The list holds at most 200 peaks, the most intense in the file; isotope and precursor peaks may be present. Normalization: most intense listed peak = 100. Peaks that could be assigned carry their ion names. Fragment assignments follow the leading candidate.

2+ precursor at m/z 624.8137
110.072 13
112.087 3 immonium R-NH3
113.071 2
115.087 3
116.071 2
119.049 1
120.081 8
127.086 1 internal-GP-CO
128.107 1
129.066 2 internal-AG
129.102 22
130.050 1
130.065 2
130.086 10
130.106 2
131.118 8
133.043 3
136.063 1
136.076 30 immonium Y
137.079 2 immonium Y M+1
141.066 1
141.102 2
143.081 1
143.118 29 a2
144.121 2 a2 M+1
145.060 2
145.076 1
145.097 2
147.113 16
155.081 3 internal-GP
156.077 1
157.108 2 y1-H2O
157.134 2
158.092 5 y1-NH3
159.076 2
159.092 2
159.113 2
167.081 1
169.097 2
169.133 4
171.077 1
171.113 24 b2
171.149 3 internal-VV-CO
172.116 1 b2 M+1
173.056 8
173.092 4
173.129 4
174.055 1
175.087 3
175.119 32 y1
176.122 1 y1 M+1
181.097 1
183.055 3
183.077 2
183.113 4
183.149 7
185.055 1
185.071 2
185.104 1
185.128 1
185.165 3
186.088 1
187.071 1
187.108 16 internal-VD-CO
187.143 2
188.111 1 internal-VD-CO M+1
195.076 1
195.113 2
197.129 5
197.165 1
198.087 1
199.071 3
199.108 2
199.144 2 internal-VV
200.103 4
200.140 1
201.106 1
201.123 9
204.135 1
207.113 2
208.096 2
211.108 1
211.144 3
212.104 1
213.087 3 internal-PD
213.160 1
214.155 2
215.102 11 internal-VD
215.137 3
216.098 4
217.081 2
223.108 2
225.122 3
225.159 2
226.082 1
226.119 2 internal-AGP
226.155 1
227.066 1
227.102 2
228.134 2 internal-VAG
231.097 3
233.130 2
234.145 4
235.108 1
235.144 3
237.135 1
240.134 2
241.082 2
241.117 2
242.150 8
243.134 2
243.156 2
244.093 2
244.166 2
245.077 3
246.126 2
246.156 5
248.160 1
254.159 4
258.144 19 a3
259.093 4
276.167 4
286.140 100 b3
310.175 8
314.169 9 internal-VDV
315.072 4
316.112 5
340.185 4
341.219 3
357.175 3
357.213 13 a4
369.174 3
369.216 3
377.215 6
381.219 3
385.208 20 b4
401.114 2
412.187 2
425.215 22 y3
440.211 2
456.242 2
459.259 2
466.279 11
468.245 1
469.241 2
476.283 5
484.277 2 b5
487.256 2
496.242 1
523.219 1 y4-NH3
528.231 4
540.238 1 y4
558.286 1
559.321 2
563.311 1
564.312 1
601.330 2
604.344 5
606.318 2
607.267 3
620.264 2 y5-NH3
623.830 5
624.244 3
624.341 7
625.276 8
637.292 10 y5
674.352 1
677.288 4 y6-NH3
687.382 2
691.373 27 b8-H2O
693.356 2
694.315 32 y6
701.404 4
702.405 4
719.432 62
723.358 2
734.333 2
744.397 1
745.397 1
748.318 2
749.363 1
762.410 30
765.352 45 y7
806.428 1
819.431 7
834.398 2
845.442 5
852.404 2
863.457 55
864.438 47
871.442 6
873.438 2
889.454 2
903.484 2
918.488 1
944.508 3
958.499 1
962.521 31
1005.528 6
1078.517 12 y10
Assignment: AVDVVAGPDSYR
How sure: 99%
Modified residues: none
Elemental formula: C54H85N15O19
Mass error: -1.4 ppm
Explained intensity: 41%
Neutral mass: 1247.613 Da
Residues whose order the peaks leave open: A1-V2, S10-Y11

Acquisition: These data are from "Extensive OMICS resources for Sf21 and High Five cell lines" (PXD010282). Species in the dataset: Spodoptera frugiperda and Trichoplusia ni. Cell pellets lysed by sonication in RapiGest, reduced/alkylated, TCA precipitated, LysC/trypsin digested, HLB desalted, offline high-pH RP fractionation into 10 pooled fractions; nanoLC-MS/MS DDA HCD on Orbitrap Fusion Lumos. Conditions of this sample: strain: Sf21; material: cells; extract: tryptic peptides, high pH reversed-phase prefractionated; method: MaxQuant Andromeda peak list, HCD FTMS. Proteins were digested with trypsin. The software merged each recognised isotope cluster into one peak at charge 1.